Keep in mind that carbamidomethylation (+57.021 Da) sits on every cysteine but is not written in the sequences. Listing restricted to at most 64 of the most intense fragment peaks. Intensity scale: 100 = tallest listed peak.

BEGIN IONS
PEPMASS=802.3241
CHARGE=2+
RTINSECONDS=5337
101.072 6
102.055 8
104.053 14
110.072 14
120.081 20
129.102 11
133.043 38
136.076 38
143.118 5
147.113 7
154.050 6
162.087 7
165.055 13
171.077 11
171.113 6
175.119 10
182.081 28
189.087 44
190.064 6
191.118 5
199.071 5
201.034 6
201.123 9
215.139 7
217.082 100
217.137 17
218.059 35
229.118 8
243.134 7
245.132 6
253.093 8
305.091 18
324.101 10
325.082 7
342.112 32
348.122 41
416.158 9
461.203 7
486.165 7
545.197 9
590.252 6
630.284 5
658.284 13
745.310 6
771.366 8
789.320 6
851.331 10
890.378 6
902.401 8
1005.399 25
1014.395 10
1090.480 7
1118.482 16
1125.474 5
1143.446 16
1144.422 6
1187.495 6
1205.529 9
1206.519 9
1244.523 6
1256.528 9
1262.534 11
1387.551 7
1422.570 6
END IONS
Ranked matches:
- SEMIEYHDISGCY | 99%
Modifications: only the fixed ones
Chemical formula: C68H98N16O25S2
Monoisotopic mass: 1602.6330 Da
Error: +0.4 ppm
Explained intensity: 78%
Bonds covered: 11 of 12
Precursor neutral mass: 1602.634 Da
Fragment annotation: y1+ +Y 182.081; y2+ +C 342.112; y4+ +SG 486.165; y7+ +HDI 851.331; y8+ +Y 1014.395; y9+ +E 1143.446; y10+ +I 1256.528; y11+ +M 1387.551; b2+ +SE 217.082; b3+ +M 348.122; b4+ +I 461.203; b5+ +E 590.252; b7+ +YH 890.378; b8+ +D 1005.399; b9+ +I 1118.482; b10+ +S 1205.529; b11+ +G 1262.534; b12+ +C 1422.570; y2-H2O+ 324.101; b2-H2O+ 199.071; b10-H2O+ 1187.495; b11-H2O+ 1244.523; a2+ 189.087; a9+ 1090.480; int GC-CO 190.064; int IS 201.123; int IE-CO 215.139; int MI-CO 217.137; int GC 218.059; int DI 229.118; int IE 243.134; int MI 245.132; int HD 253.093; int SGC 305.091; int YHD 416.158; int EYHD 545.197; imm E 102.055; imm M 104.053; imm H 110.072; imm C(cam) 133.043; imm Y 136.076

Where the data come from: The biological source of the sample is Homo sapiens. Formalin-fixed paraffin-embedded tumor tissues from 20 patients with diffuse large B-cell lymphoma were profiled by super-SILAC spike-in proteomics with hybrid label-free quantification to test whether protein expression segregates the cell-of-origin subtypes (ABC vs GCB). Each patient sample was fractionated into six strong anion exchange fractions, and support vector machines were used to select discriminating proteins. Sample details: material: formalin-fixed paraffin-embedded tumor tissue; clinical group: diffuse large B-cell lymphoma; mixed: patient tumor and super-SILAC cell line standard; extract: tryptic peptides, strong anion exchange fractionation. Ion dissociation was performed by HCD.